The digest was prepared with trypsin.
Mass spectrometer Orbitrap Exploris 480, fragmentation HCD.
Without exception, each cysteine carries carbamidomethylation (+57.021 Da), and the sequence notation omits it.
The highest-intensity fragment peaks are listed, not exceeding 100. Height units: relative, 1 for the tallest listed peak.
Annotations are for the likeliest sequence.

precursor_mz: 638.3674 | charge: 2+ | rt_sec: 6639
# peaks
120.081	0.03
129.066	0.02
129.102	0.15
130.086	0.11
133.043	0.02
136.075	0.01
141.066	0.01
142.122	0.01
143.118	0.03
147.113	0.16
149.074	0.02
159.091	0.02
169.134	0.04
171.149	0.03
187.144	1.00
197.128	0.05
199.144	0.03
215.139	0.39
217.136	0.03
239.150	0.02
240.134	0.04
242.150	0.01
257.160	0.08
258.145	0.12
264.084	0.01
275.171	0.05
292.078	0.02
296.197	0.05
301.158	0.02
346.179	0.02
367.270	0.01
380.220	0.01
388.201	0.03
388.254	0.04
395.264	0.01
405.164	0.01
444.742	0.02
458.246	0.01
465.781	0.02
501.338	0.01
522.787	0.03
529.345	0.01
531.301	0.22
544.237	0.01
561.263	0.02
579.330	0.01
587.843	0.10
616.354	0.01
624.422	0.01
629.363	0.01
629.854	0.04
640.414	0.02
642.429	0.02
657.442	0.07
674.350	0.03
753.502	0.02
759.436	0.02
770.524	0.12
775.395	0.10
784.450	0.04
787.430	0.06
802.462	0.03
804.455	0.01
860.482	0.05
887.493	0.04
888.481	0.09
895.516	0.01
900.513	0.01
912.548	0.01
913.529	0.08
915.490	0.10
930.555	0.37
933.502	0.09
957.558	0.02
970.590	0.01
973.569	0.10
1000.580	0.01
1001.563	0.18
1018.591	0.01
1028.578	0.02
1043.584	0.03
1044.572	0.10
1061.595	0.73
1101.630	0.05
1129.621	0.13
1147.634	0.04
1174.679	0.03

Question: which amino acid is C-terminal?
Lysine, written K.

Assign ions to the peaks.
y1 +K 147.113
y2 +Q 275.171
y3 +L 388.254
y4 +I 501.338
y5 +R 657.442
y6 +L 770.524
y7 +C 930.555
y7++ 465.781
y8 +M 1061.595
y8++ 531.301
y9 +L 1174.679
y9++ 587.843
b2 +TL 215.139
b3 +M 346.179
b6 +CLR 775.395
b6++ 388.201
b7 +I 888.481
b7++ 444.742
b8 +L 1001.563
b9 +Q 1129.621
y1-H2O 129.102
y1-NH3 130.086
y2-H2O 257.160
y2-NH3 258.145
y5-NH3 640.414
y6-NH3 753.502
y7-NH3 913.529
y8-NH3 1044.572
y8-NH3++ 522.787
y9-NH3++ 579.330
b2-H2O 197.128
a2 187.144
a7 860.482
a8 973.569
a9 1101.630
precursor-H2O++ 629.363
precursor-NH3++ 629.854
internal-LQ 242.150
internal-MC-CO 264.084
internal-MC 292.078
internal-LMC 405.164
internal-MCLR 561.263
imm(C(cam)) 133.043

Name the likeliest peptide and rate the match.
1. TLMCLRILQK - 99%

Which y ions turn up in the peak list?
y1, y2, y3, y4, y5, y6, y7, y8 and y9.

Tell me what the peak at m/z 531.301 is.
m/z 531.301 is identified as y8++, representing the last 8 residues (MCLRILQK), charge 2+.